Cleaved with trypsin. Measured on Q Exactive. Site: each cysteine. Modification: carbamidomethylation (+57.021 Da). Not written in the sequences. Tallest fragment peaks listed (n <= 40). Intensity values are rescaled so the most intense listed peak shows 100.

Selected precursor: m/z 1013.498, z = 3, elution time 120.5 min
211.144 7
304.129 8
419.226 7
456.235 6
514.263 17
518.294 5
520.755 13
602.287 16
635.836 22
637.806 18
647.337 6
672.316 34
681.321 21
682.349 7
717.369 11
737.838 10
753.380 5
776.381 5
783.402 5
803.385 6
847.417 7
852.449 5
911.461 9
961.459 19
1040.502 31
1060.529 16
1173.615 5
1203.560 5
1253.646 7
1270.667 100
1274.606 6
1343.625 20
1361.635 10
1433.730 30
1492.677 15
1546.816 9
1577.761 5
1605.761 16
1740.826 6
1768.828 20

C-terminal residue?
K = lysine.

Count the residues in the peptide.
Number of residues: 28.

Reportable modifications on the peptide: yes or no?
No, none to report.

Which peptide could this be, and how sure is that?
#1 RLEDPATGAEYASMLYPIVNAEEVNTGK (near certain)

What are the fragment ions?
mz,ion
419.226,y4
518.294,y5
647.337,y6
776.381,y7
847.417,y8
961.459,y9
1060.529,y10
1173.615,y11
1270.667,y12
635.836,y12^2+
1433.730,y13
717.369,y13^2+
1546.816,y14
514.263,b4
682.349,b6
783.402,b7
911.461,b9
456.235,b9^2+
1040.502,b10
520.755,b10^2+
1203.560,b11
602.287,b11^2+
1274.606,b12
637.806,b12^2+
1361.635,b13
681.321,b13^2+
1492.677,b14
1605.761,b15
803.385,b15^2+
1768.828,b16
1253.646,y12-17
1343.625,b13-18
672.316,b13-18^2+
737.838,b14-18^2+
1577.761,a15
1740.826,a16
211.144,int PI

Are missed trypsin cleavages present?
The chain stayed uncut after R1, which makes 1.

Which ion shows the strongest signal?
The signal at m/z 1270.667 is annotated y12: the last 12 residues (PIVNAEEVNTGK), charge 1+.

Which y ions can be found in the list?
y4, y5, y6, y7, y8, y9, y10, y11, y12, y13 and y14.

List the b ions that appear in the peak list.
b4, b6, b7, b9, b10, b11, b12, b13, b14, b15 and b16.